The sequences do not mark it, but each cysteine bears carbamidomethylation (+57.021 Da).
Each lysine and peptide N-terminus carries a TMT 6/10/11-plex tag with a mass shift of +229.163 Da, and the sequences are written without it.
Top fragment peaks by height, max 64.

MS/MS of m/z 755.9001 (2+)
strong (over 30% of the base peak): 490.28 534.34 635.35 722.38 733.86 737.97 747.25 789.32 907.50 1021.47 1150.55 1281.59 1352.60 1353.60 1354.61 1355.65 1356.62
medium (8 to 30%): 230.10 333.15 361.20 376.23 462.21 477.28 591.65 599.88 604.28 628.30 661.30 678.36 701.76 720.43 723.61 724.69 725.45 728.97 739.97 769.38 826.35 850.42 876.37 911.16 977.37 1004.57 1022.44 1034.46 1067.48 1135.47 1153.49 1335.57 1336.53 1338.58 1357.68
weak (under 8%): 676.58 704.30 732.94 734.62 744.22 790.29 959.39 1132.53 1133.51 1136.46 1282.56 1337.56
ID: MENGQSTGTK
Confidence in the match: very high, 99%
Alternative assignments: n/a
Formula: C56[13C]8H109N15[15N]2O22S; Calculated monoisotopic mass: 1509.7863 Da; Error: -0.4 ppm; Share of listed intensity explained: 49%; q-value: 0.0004; Protein: Poly(U)-binding-splicing factor PUF60 (Puf60, Q3UEB3); Neutral mass: 1509.786 Da; Order not fixed by the main ion series: none
Labelled peaks: y1 +K = 376.23; y2 +T = 477.28; y3 +G = 534.34; y4 +T = 635.35; y5 +S = 722.38; y6 +Q = 850.42; y7 +G = 907.50; y8 +N = 1021.47; y9 +E = 1150.55; b1 +M = 361.20; b2 +E = 490.28; b3 +N = 604.28; b4 +G = 661.30; b5 +Q = 789.32; b6 +S = 876.37; b7 +T = 977.37; b8 +G = 1034.46; b9 +T = 1135.47; y5-H2O = 704.30; y8-NH3 = 1004.57; y9-H2O = 1132.53; b7-H2O = 959.39; a1 = 333.15; a2 = 462.21; parent-H2O++ = 747.25; b5 isotope = 790.29; y8 isotope = 1022.44; b9 isotope = 1136.46

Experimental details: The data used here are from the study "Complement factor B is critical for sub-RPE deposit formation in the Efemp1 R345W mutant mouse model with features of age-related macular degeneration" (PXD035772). Sample source (organism): Mus musculus. The protein sample was treated with trypsin for digestion. Instrument: Orbitrap Fusion Lumos; fragmentation: CID. Low-resolution MS/MS; allow 0.5 m/z on fragment masses.